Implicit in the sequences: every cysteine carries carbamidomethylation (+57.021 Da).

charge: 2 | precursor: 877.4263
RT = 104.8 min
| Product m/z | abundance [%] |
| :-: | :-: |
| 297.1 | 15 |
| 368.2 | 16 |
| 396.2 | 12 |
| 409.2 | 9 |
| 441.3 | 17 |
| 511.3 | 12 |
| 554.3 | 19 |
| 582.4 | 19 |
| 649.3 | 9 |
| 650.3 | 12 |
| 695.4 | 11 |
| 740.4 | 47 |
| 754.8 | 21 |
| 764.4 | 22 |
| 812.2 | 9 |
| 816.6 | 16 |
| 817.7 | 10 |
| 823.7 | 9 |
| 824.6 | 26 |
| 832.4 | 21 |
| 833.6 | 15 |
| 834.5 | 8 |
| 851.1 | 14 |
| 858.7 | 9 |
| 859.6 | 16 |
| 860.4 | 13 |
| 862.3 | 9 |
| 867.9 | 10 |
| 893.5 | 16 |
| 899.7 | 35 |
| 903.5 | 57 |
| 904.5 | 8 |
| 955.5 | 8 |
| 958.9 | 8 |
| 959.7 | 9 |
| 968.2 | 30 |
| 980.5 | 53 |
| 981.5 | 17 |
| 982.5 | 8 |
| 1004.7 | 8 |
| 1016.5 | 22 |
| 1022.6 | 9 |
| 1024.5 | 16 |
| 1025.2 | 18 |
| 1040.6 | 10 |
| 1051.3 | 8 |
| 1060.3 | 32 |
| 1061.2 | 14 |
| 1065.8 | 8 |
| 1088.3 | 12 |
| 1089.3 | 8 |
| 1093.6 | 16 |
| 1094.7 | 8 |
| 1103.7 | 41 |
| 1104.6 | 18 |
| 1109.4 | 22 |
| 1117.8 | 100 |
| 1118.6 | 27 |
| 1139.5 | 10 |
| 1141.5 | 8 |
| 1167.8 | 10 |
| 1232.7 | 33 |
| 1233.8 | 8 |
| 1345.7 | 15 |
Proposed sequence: MNYLESLYWIHER (99%)
PTMs: none
Molecular formula: C81H116N20O22S
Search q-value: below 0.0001
Precursor neutral mass: 1752.838 Da
Ions assigned:
441.3	y3
554.3	y4
740.4	y5
903.5	y6
1016.5	y7
1103.7	y8
1232.7	y9
1345.7	y10
812.2	y12²⁺
409.2	b3
904.5	y6 M+1
1104.6	y8 M+1
1233.8	y9 M+1

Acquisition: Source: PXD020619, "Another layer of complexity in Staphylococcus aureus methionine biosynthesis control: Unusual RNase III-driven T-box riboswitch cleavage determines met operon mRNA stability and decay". The sample comes from Staphylococcus aureus subsp. aureus str. Newman. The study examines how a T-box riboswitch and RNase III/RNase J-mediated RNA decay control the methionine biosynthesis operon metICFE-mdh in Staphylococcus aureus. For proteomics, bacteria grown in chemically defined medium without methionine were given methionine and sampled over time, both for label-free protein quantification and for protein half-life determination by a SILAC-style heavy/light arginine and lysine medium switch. Sample details: strain: Newman; material: cells; medium: chemically defined medium without methionine; treatment: methionine addition after methionine deprivation; dose: 10 mM methionine; time: 240 min after methionine addition; method: Orbitrap Elite, label-free. The enzyme used for digestion was trypsin. Method used for fragmentation: CID. MS2 resolution: low (0.5 m/z tolerance).